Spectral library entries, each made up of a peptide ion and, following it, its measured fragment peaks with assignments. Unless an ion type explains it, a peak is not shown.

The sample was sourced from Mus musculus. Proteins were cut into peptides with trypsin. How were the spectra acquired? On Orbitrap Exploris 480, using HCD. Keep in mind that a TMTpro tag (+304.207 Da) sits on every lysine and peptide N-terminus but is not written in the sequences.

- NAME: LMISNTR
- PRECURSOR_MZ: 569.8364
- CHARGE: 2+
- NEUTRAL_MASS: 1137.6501
mz=175.120, RelativeIntensity=100, annotation=y1+
mz=549.343, RelativeIntensity=84, annotation=b2+
mz=418.301, RelativeIntensity=50, annotation=b1+
mz=305.216, RelativeIntensity=40, annotation=whole tag
mz=662.428, RelativeIntensity=39, annotation=b3+
mz=721.371, RelativeIntensity=38, annotation=y6+
mz=373.186, RelativeIntensity=26, annotation=y3-NH3+
mz=863.506, RelativeIntensity=21, annotation=b5+
mz=158.093, RelativeIntensity=20, annotation=y1-NH3+
mz=259.142, RelativeIntensity=20, annotation=y2-NH3+
mz=276.169, RelativeIntensity=19, annotation=y2+
mz=477.245, RelativeIntensity=17, annotation=y4+
mz=390.306, RelativeIntensity=16, annotation=a1+
mz=749.461, RelativeIntensity=16, annotation=b4+
mz=460.218, RelativeIntensity=14, annotation=y4-NH3+
mz=590.329, RelativeIntensity=14, annotation=y5+
mz=731.449, RelativeIntensity=13, annotation=b4-H2O+
mz=573.303, RelativeIntensity=10, annotation=y5-NH3+
//
Confidence in the match: 0.99

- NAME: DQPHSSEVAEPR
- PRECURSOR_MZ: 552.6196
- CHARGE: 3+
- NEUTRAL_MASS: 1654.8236
mz=272.174, RelativeIntensity=100, annotation=y2+
mz=548.304, RelativeIntensity=97, annotation=b2+
mz=874.431, RelativeIntensity=53, annotation=y8+
mz=420.244, RelativeIntensity=45, annotation=b1+
mz=175.120, RelativeIntensity=31, annotation=y1+
mz=255.147, RelativeIntensity=27, annotation=y2-NH3+
mz=787.400, RelativeIntensity=19, annotation=y7+
mz=543.768, RelativeIntensity=18, annotation=b7++ 13C
mz=543.266, RelativeIntensity=18, annotation=b7++
mz=207.125, RelativeIntensity=17, annotation=int(PH-CO)
mz=235.121, RelativeIntensity=17, annotation=int(PH)
mz=1109.549, RelativeIntensity=13, annotation=y10+ 13C
mz=571.324, RelativeIntensity=13, annotation=y5+
mz=391.712, RelativeIntensity=13, annotation=b4++
mz=1108.545, RelativeIntensity=11, annotation=y10+
mz=472.254, RelativeIntensity=11, annotation=y4+
mz=1012.492, RelativeIntensity=11, annotation=y9+ 13C
mz=520.308, RelativeIntensity=10, annotation=a2+
mz=1011.494, RelativeIntensity=10, annotation=y9+
mz=700.367, RelativeIntensity=9, annotation=y6+
mz=534.261, RelativeIntensity=9, annotation=b7-H2O++
mz=158.093, RelativeIntensity=8, annotation=y1-NH3+
mz=469.739, RelativeIntensity=5, annotation=b6-H2O++
mz=593.302, RelativeIntensity=5, annotation=b8++ 13C
mz=305.216, RelativeIntensity=5, annotation=whole tag
mz=592.801, RelativeIntensity=4, annotation=b8++
mz=435.229, RelativeIntensity=4, annotation=b5++
mz=217.083, RelativeIntensity=4, annotation=int(SE)
mz=583.796, RelativeIntensity=4, annotation=b8-H2O++
mz=856.420, RelativeIntensity=4, annotation=y8-H2O+
//
Confidence in the match: 0.99

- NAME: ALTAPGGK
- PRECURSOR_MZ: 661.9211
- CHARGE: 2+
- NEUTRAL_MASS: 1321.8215
mz=590.387, RelativeIntensity=100, annotation=b3+
mz=376.254, RelativeIntensity=88, annotation=b1+
mz=733.458, RelativeIntensity=64, annotation=y5+
mz=489.339, RelativeIntensity=63, annotation=b2+
mz=305.216, RelativeIntensity=58, annotation=whole tag
mz=451.323, RelativeIntensity=35, annotation=y1+
mz=643.414, RelativeIntensity=30, annotation=b4-H2O+
mz=834.505, RelativeIntensity=29, annotation=y6+
mz=348.258, RelativeIntensity=25, annotation=a1+
mz=947.591, RelativeIntensity=22, annotation=y7+
mz=572.376, RelativeIntensity=19, annotation=b3-H2O+
mz=565.367, RelativeIntensity=17, annotation=y3+
mz=461.343, RelativeIntensity=12, annotation=a2+
mz=508.345, RelativeIntensity=11, annotation=y2+
//
Confidence in the match: 0.99

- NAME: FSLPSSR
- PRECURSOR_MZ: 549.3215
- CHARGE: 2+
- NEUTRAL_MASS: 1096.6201
mz=429.212, RelativeIntensity=100, annotation=y4-NH3+
mz=175.120, RelativeIntensity=84, annotation=y1+
mz=652.404, RelativeIntensity=77, annotation=b3+
mz=539.319, RelativeIntensity=67, annotation=b2+
mz=446.239, RelativeIntensity=52, annotation=y4+
mz=305.216, RelativeIntensity=28, annotation=whole tag
mz=646.356, RelativeIntensity=27, annotation=y6+
mz=158.094, RelativeIntensity=24, annotation=y1-NH3+
mz=624.409, RelativeIntensity=22, annotation=a3+
mz=120.082, RelativeIntensity=20, annotation=immonium F
mz=559.324, RelativeIntensity=19, annotation=y5+
mz=452.286, RelativeIntensity=19, annotation=b1+
mz=245.126, RelativeIntensity=16, annotation=y2-NH3+
mz=634.393, RelativeIntensity=16, annotation=b3-H2O+
mz=262.153, RelativeIntensity=14, annotation=y2+
mz=521.310, RelativeIntensity=12, annotation=b2-H2O+
mz=332.158, RelativeIntensity=12, annotation=y3-NH3+
mz=424.290, RelativeIntensity=12, annotation=a1+
mz=836.492, RelativeIntensity=9, annotation=b5+
//
Confidence in the match: 0.95

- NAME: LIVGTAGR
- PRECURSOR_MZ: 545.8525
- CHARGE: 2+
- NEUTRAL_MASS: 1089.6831
mz=175.120, RelativeIntensity=100, annotation=y1+
mz=531.386, RelativeIntensity=81, annotation=b2+
mz=418.301, RelativeIntensity=79, annotation=b1+
mz=673.403, RelativeIntensity=61, annotation=y7+
mz=158.093, RelativeIntensity=48, annotation=y1-NH3+
mz=286.153, RelativeIntensity=36, annotation=y3-NH3+
mz=630.455, RelativeIntensity=35, annotation=b3+
mz=461.250, RelativeIntensity=34, annotation=y5+
mz=560.319, RelativeIntensity=34, annotation=y6+
mz=305.216, RelativeIntensity=34, annotation=whole tag
mz=687.477, RelativeIntensity=34, annotation=b4+
mz=390.306, RelativeIntensity=33, annotation=a1+
mz=215.116, RelativeIntensity=26, annotation=y2-NH3+
mz=788.528, RelativeIntensity=20, annotation=b5+
mz=232.142, RelativeIntensity=15, annotation=y2+
mz=536.847, RelativeIntensity=14, annotation=precursor-H2O++
mz=303.180, RelativeIntensity=14, annotation=y3+
mz=770.513, RelativeIntensity=14, annotation=b5-H2O+
mz=444.223, RelativeIntensity=12, annotation=y5-NH3+
mz=543.292, RelativeIntensity=12, annotation=y6-NH3+
mz=157.109, RelativeIntensity=11, annotation=y1-H2O+
mz=841.553, RelativeIntensity=9, annotation=b6-H2O+
mz=404.227, RelativeIntensity=7, annotation=y4+
mz=329.184, RelativeIntensity=7, annotation=int(VGTA)
mz=503.392, RelativeIntensity=7, annotation=a2+
mz=386.217, RelativeIntensity=7, annotation=y4-H2O+
//
Confidence in the match: 0.99

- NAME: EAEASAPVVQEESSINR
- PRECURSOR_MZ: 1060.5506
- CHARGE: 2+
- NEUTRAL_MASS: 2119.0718
mz=434.260, RelativeIntensity=100, annotation=b1+
mz=634.341, RelativeIntensity=88, annotation=b3+
mz=863.449, RelativeIntensity=86, annotation=b6+
mz=1257.651, RelativeIntensity=76, annotation=y11+
mz=792.411, RelativeIntensity=67, annotation=b5+
mz=576.314, RelativeIntensity=58, annotation=y5+
mz=505.298, RelativeIntensity=45, annotation=b2+
mz=175.120, RelativeIntensity=44, annotation=y1+
mz=705.379, RelativeIntensity=42, annotation=b4+
mz=1052.046, RelativeIntensity=37, annotation=precursor-NH3++
mz=845.438, RelativeIntensity=32, annotation=b6-H2O+
mz=1486.760, RelativeIntensity=30, annotation=y14+
mz=1328.688, RelativeIntensity=23, annotation=y12+
mz=963.463, RelativeIntensity=21, annotation=y8+ 13C
mz=962.459, RelativeIntensity=21, annotation=y8+
mz=272.137, RelativeIntensity=21, annotation=y2-NH3+
mz=406.265, RelativeIntensity=20, annotation=a1+
mz=305.216, RelativeIntensity=19, annotation=whole tag
mz=1686.841, RelativeIntensity=19, annotation=y16+
mz=1159.644, RelativeIntensity=18, annotation=b9+ 13C
mz=774.400, RelativeIntensity=18, annotation=b5-H2O+
mz=834.400, RelativeIntensity=18, annotation=y7+
mz=705.352, RelativeIntensity=17, annotation=y6+
mz=606.345, RelativeIntensity=16, annotation=a3+
mz=1158.642, RelativeIntensity=16, annotation=b9+
mz=489.281, RelativeIntensity=16, annotation=y4+
mz=835.453, RelativeIntensity=15, annotation=a6+
mz=1241.626, RelativeIntensity=13, annotation=y11-NH3+ 13C
mz=1615.808, RelativeIntensity=12, annotation=y15+
mz=764.415, RelativeIntensity=11, annotation=a5+
mz=289.164, RelativeIntensity=11, annotation=y2+
mz=477.302, RelativeIntensity=10, annotation=a2+
mz=1240.632, RelativeIntensity=10, annotation=y11-NH3+
mz=677.384, RelativeIntensity=9, annotation=a4+
mz=296.199, RelativeIntensity=9, annotation=int(PVV)
mz=402.248, RelativeIntensity=9, annotation=y3+
mz=169.135, RelativeIntensity=8, annotation=int(PV-CO)
mz=1598.790, RelativeIntensity=8, annotation=y15-NH3+
mz=553.302, RelativeIntensity=7, annotation=int(PVVQE)
mz=197.130, RelativeIntensity=7, annotation=int(PV)
//
Confidence in the match: 0.99